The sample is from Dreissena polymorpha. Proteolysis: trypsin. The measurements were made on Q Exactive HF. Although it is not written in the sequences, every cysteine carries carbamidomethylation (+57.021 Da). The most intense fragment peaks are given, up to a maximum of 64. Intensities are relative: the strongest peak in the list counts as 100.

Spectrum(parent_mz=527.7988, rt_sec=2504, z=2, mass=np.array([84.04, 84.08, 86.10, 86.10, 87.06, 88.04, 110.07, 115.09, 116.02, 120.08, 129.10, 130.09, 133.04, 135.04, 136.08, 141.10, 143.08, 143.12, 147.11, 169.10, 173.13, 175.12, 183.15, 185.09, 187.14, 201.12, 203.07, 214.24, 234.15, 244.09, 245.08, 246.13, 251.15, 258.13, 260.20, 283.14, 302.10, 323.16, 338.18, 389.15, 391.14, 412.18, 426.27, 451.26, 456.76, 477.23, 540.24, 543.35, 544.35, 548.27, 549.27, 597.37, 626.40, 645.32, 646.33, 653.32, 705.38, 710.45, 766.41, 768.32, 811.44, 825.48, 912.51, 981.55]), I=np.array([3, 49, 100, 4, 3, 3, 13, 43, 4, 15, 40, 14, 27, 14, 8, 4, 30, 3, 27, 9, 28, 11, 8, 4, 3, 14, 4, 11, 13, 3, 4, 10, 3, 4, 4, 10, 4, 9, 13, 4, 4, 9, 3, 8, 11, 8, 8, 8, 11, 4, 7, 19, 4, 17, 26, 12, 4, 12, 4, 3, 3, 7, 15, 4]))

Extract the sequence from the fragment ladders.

With a charge of 2+, the precursor at m/z 527.7988 amounts to 1053.583 Da as a neutral molecule.

With water plus a proton (19.018) as the starting point, the y ladder from the C-terminus reads:
y1 147.11: +128.09 = K
y2 260.20: +113.09 = L/I
y 597.37: +337.17 = residues left unassigned
y 710.45: +113.08 = L/I
y 825.48: +115.03 = D
y 912.51: +87.03 = S
Remaining mass between the last y ion and MH+: 142.08 = possibly A + A

These steps get as far as [142.08 Da]SDL[337.17 Da]LK, leaving the gaps open. I and L are not distinguished.

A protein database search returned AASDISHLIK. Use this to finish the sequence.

AA weighs 142.074, for the gap of 142.08.
SHL weighs 337.175, for the gap of 337.17.
Peptide mass: 1053.582 Da (calculated).

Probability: 0.99
Ion assignments: {"147.11": "y1", "260.20": "y2", "597.37": "y5", "710.45": "y6", "825.48": "y7", "912.51": "y8", "456.76": "y8 2+", "143.08": "b2", "129.10": "y1-H2O", "130.09": "y1-NH3", "115.09": "a2", "338.18": "int ISH", "451.26": "int ISHL", "84.08": "imm K-NH3", "86.10": "imm L/I", "88.04": "imm D", "110.07": "imm H"}